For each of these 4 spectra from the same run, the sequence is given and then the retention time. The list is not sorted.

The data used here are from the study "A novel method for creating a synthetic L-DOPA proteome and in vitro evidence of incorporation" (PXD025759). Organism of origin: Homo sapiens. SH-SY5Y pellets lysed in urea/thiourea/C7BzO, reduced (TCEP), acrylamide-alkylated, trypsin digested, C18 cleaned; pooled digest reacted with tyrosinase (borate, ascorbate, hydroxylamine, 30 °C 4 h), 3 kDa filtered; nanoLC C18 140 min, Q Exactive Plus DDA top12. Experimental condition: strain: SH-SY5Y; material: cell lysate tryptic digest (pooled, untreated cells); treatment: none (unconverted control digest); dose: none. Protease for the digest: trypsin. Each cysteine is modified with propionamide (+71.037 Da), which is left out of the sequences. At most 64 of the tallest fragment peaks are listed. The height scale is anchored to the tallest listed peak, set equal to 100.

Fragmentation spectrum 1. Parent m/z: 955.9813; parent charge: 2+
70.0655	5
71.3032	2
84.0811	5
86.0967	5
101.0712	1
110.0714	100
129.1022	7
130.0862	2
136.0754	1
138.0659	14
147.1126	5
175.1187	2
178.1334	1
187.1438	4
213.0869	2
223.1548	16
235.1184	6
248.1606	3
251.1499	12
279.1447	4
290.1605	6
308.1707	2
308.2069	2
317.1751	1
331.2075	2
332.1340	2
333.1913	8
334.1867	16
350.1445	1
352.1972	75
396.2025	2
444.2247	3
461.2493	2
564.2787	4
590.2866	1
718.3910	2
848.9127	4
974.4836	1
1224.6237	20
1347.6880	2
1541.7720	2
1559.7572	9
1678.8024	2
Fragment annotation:
- P immonium, 70.0655
- K-NH3 immonium, 84.0811
- L/I immonium, 86.0967
- Q immonium, 101.0712
- H immonium, 110.0714
- y1-H2O, 129.1022
- y1-NH3, 130.0862
- y1, 147.1126
- a2, 187.1438
- int. PD, 213.0869
- int. LH-CO, 223.1548
- int. HP, 235.1184
- int. LH, 251.1499
- y2, 333.1913
- b3-H2O, 334.1867
- int. HPD, 350.1445
- b3, 352.1972
- y3-NH3, 444.2247
- y3, 461.2493
- b5, 564.2787
- y4, 590.2866
- y5, 718.3910
- y14^2+, 848.9127
- y11, 1347.6880
- y13-H2O, 1541.7720
- y13, 1559.7572
- y14-H2O, 1678.8024
Match: TLHPDLGTDKDKEQWK
Certainty: very high, 99%
Elution time: 48.4 minutes

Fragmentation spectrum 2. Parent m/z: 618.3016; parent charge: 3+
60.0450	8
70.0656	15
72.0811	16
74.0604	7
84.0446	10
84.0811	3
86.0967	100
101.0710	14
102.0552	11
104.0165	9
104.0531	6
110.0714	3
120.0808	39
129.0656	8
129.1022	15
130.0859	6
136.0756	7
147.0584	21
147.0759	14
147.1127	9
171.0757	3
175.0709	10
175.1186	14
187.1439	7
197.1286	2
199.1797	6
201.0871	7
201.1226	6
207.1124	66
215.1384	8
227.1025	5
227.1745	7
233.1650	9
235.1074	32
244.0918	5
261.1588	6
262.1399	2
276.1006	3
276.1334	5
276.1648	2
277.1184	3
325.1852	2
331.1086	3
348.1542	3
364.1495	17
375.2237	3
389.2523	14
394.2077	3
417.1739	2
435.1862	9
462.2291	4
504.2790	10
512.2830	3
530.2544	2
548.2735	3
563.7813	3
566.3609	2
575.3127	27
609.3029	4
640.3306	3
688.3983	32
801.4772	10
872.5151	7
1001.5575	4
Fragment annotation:
- a1, 60.0450
- y1^2+, 74.0604
- Q-NH3 immonium, 84.0446
- K-NH3 immonium, 84.0811
- L/I immonium, 86.0967
- Q immonium, 101.0710
- H immonium, 110.0714
- F immonium, 120.0808
- y1-H2O, 129.1022
- y1-NH3, 130.0859
- a2, 147.0759
- y1, 147.1127
- b2, 175.0709
- y2, 262.1399
- b3-H2O, 331.1086
- y3, 375.2237
- y6^2+, 394.2077
- y4, 512.2830
- y9-NH3^2+, 563.7813
Match: SSCTLFQDIFQHLDK
Certainty: very high, 99%
Looks chimeric with: SFEALLADLTR/2 at m/z 618.34, with y1 175.1186, b2 235.1074, y2 276.1648, b3 364.1495, y3 389.2523, b4 435.1862, y4 504.2790, b5 548.2735, y5 575.3127, y6 688.3983, y7 801.4772, y8 872.5151, y9 1001.5575
Elution time: 109.5 minutes

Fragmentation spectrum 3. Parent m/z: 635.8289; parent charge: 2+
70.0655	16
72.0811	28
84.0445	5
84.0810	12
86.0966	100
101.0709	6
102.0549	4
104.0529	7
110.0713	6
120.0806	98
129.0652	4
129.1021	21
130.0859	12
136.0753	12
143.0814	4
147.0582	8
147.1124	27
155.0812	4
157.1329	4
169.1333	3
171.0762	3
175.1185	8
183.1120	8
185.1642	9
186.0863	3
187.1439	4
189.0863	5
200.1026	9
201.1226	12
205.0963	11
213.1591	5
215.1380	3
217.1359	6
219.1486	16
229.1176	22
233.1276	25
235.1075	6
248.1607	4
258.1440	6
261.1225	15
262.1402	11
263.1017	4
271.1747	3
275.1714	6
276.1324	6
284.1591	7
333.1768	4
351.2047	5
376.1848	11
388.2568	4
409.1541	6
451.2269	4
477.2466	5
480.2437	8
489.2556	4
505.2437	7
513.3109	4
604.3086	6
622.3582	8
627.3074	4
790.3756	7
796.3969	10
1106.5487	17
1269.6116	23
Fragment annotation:
- V immonium, 72.0811
- Q-NH3 immonium, 84.0445
- K-NH3 immonium, 84.0810
- L/I immonium, 86.0966
- Q immonium, 101.0709
- F immonium, 120.0806
- y1-H2O, 129.1021
- y1-NH3, 130.0859
- y1, 147.1124
- a2, 201.1226
- b2, 229.1176
- int. SF, 235.1075
- y2-NH3, 258.1440
- int. DF, 263.1017
- y2, 275.1714
- b3, 376.1848
- y3, 388.2568
- int. CSF, 409.1541
- y5, 622.3582
- precursor-NH3^2+, 627.3074
- y6, 796.3969
- b9-H2O, 1106.5487
Match: LDFVCSFLQK
Certainty: very high, 99%
Elution time: 92.0 minutes

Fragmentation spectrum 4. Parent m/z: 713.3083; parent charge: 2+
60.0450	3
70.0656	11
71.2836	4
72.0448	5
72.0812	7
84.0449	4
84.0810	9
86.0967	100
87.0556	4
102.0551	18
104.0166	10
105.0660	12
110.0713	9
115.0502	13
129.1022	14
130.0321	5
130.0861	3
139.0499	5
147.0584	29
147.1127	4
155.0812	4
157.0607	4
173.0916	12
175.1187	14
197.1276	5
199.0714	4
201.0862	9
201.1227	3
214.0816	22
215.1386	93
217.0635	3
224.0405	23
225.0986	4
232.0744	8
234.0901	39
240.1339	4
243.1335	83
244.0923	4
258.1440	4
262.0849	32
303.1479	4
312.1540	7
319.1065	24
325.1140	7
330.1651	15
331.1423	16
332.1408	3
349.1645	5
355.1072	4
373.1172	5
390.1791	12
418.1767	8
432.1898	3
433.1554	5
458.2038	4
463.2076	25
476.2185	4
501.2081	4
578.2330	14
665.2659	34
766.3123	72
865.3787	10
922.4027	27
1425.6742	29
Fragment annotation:
- S immonium, 60.0450
- V immonium, 72.0812
- E-H2O immonium, 84.0449
- L/I immonium, 86.0967
- N immonium, 87.0556
- E immonium, 102.0551
- y1, 175.1187
- int. VT, 201.1227
- a2, 215.1386
- int. CG, 232.0744
- int. SC-CO, 234.0901
- int. GVT-H2O, 240.1339
- b2, 243.1335
- int. GVT, 258.1440
- int. SC, 262.0849
- b3-H2O, 312.1540
- int. SCG, 319.1065
- b3, 330.1651
- int. CGV, 331.1423
- y2-NH3, 332.1408
- y2, 349.1645
- int. SCGV, 418.1767
- int. CGVT, 432.1898
- y3, 463.2076
- y4, 578.2330
- y5, 665.2659
- y6, 766.3123
- y7, 865.3787
- y8, 922.4027
Match: LESCGVTSDNCR
Certainty: very high, 99%
Elution time: 36.2 minutes